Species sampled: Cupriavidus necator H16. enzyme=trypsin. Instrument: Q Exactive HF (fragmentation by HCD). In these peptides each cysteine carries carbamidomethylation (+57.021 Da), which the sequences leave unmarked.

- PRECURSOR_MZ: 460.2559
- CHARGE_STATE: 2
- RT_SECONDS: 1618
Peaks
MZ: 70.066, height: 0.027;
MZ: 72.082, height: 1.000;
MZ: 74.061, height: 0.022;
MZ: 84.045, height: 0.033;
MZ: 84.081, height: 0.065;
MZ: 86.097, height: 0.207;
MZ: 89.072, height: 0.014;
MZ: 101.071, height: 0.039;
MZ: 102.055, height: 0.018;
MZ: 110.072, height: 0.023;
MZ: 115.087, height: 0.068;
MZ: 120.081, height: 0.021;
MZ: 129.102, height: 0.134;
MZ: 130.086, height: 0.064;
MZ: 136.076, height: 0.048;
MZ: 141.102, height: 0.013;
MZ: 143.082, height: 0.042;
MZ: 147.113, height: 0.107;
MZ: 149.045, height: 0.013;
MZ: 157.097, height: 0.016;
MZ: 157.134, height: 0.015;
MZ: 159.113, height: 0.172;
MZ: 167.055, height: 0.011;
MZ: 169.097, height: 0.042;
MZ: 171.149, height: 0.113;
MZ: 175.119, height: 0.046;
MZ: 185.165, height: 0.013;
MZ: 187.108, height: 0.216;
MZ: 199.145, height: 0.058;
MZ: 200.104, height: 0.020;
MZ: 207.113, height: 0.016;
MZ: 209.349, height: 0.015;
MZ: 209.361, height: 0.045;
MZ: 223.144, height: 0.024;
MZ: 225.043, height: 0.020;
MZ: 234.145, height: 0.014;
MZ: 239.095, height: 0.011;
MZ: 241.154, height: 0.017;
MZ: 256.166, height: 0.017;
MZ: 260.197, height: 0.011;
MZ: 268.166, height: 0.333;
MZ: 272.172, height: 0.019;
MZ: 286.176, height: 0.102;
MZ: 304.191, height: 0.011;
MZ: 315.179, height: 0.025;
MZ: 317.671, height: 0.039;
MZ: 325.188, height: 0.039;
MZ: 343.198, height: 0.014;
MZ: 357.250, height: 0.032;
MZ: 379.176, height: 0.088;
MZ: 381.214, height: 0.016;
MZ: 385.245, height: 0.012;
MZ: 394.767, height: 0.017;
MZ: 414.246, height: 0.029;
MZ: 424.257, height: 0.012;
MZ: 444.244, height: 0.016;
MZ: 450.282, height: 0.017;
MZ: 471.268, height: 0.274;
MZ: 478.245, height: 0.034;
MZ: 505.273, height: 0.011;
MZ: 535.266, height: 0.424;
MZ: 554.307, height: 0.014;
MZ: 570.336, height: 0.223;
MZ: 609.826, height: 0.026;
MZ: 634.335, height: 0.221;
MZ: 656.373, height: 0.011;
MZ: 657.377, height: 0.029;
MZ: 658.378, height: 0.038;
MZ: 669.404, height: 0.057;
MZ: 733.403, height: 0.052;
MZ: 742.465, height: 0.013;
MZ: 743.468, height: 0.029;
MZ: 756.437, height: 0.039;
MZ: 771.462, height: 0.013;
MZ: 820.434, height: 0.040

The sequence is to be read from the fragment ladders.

A precursor at m/z 460.2559 with charge 2+ means a neutral mass of 918.497 Da.

The y ladder begins at 19.018 (water plus a proton) and is read from the C-terminus:
y1 175.119: +156.101 = R
y3 379.176: +204.057 = possibly G + M(+15.99) (order not shown)
y4 478.245: +99.069 = V
y5 535.266: +57.021 = G
y6 634.335: +99.069 = V
y7 733.403: +99.068 = V
y8 820.434: +87.031 = S
Delta mass, final y ion to intact peptide (MH+): 99.07 = V

The b ions, taken from the N-terminus, build up from a proton (1.007):
b2 187.108: +186.101 = possibly S + V (order not shown)
b3 286.176: +99.068 = V
b4 385.245: +99.069 = V

Sequence with mass gaps: VSVVGV(204.057 Da)R.

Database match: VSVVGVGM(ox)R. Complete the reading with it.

204.057 = GM(ox) (calculated 204.057)
Whole peptide: calculated 918.496 Da, measured 918.497.

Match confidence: almost certain, 99%
Fragment matches: 72.082 (immonium V); 129.102 (int VG-CO); 157.097 (int VG); 159.113 (a2); 169.097 (b2-H2O); 171.149 (int VV-CO); 175.119 (y1); 187.108 (b2); 199.145 (int VV); 256.166 (int VVG); 268.166 (b3-H2O); 286.176 (b3); 315.179 (y3-CH4SO); 317.671 (y6^2); 343.198 (int SVVG); 357.250 (a4); 379.176 (y3); 385.245 (b4); 414.246 (y4-CH4SO); 424.257 (b5-H2O); 471.268 (y5-CH4SO); 478.245 (y4); 535.266 (y5); 570.336 (y6-CH4SO); 634.335 (y6); 669.404 (y7-CH4SO); 733.403 (y7); 756.437 (y8-CH4SO); 820.434 (y8)